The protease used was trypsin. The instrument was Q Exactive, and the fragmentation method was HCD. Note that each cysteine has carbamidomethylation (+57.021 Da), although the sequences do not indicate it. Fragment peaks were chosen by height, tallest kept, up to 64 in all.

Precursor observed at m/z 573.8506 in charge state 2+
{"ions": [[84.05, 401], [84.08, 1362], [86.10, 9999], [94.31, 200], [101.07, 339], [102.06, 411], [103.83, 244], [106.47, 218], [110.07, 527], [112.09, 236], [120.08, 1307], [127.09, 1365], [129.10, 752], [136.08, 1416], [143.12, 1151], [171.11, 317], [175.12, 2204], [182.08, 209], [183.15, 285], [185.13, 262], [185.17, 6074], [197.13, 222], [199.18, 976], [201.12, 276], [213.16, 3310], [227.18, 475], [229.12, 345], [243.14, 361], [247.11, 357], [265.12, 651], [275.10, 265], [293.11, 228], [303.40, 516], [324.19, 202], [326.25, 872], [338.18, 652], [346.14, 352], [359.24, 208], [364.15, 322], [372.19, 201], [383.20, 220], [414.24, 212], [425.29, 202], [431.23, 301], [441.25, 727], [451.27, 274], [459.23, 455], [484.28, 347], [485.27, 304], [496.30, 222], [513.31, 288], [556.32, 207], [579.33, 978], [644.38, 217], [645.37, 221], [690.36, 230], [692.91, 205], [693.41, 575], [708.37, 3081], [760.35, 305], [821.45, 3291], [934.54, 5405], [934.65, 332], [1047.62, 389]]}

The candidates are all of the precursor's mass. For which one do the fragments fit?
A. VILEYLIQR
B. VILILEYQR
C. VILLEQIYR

The answer is C.

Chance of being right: 0.99
Fragment matches: 86.10 [L/I immonium], 185.17 [a2], 934.54 [y7], 213.16 [b2], 821.45 [y6], 708.37 [y5], 175.12 [y1], 136.08 [Y immonium], 579.33 [y4], 199.18 [int IL-CO], 326.25 [b3], 338.18 [y2], 227.18 [int IL], 102.06 [E immonium], 84.05 [E-H2O immonium], 1047.62 [y8], 243.14 [int LE], 484.28 [int LLEQ], 101.07 [Q immonium], 451.27 [y3], 112.09 [R-NH3 immonium], 690.36 [y5-H2O]